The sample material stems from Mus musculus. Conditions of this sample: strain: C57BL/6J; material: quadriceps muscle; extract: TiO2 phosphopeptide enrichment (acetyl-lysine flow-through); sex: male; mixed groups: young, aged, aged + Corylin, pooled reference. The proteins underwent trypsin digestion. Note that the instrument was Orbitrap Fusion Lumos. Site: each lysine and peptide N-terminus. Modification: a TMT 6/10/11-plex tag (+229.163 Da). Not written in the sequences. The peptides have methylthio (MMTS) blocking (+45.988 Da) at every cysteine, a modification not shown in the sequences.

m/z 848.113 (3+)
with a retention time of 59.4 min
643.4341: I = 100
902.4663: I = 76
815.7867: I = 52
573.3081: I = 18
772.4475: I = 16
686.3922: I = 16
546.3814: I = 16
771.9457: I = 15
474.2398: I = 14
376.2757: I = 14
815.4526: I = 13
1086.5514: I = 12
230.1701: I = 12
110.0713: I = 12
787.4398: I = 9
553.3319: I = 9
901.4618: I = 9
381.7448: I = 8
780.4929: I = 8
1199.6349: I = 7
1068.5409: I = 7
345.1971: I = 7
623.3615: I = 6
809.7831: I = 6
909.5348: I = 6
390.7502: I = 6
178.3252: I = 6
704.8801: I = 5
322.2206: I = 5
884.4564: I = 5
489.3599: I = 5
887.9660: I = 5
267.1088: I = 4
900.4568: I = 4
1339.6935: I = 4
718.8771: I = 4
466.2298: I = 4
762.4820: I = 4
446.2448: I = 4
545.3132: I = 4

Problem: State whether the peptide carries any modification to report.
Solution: Yes. Modification entry: phosphorylation on S11.

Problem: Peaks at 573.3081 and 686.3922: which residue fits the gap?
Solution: The residue matching the gap of 113.0841 is leucine or isoleucine (L/I), residue mass 113.0841.

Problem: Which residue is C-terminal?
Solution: K = lysine.

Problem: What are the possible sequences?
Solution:
- DEVLTDPSLAS(ph)PVEHPGLK	99%

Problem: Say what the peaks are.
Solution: 376.2757 = y1; 489.3599 = y2; 546.3814 = y3; 643.4341 = y4; 322.2206 = y4^2; 780.4929 = y5; 390.7502 = y5^2; 909.5348 = y6; 553.3319 = y8^2; 345.1971 = b1; 474.2398 = b2; 573.3081 = b3; 686.3922 = b4; 787.4398 = b5; 902.4663 = b6; 1086.5514 = b8; 1199.6349 = b9; 623.3615 = y10-98^2; 771.9457 = y13-98^2; 884.4564 = b6-18; 1068.5409 = b8-18; 1339.6935 = b11-98; 901.4618 = b15-98^2; 446.2448 = a2; 545.3132 = a3; 815.4526 = precursor-98^3; 267.1088 = EH internal; 110.0713 = H immonium; 230.1701 = intact tag; 772.4475 = y13-98^2+i

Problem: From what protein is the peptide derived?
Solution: Cardiomyopathy-associated protein 5 (Cmya5, Q70KF4), residues 1544 to 1562.